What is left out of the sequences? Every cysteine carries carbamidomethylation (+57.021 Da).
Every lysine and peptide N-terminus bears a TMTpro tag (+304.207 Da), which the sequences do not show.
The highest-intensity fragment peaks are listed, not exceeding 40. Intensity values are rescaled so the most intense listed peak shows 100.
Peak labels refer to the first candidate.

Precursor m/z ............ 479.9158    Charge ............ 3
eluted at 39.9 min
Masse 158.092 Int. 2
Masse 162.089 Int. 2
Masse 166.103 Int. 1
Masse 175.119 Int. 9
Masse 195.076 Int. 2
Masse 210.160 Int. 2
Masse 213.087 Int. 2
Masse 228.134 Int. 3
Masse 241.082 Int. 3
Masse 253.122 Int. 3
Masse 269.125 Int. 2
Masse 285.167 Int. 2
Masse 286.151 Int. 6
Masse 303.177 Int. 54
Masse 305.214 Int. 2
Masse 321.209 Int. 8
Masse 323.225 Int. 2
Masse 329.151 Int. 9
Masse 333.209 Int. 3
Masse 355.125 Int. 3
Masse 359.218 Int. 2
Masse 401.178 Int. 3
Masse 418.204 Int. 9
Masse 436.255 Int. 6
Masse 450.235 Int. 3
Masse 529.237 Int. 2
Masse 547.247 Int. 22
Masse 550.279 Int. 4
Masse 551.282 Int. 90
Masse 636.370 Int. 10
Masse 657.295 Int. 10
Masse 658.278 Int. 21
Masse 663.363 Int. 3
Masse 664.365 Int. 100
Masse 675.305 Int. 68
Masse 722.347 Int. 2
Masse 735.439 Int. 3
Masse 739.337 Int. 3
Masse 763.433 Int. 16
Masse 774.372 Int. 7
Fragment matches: 158.092 (y1-NH3); 175.119 (y1); 228.134 (int. VQ); 285.167 (y2-H2O); 286.151 (y2-NH3); 303.177 (y2); 305.214 (intact tag); 329.151 (y5-H2O^2+); 401.178 (y3-NH3); 418.204 (y3); 436.255 (b1); 529.237 (y4-H2O); 547.247 (y4); 551.282 (b2); 636.370 (a3); 657.295 (y5-H2O); 658.278 (y5-NH3); 664.365 (b3); 675.305 (y5); 735.439 (a4); 763.433 (b4); 774.372 (y6)
Proposed peptides:
- MDLVQEDQR [99%]
Monoisotopic mass: 1436.7254 Da
Error: +0.1 ppm
Matched intensity: 90%
Cleavages seen: 8 of 8
Order not shown by the fragments: none

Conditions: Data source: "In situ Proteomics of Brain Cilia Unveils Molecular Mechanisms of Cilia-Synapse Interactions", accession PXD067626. The analysed material came from Mus musculus. Conditions of this sample: extract: streptavidin-enriched biotinylated proteins; fraction: fraction 2. The enzyme used for digestion was trypsin. Fragmentation type: HCD.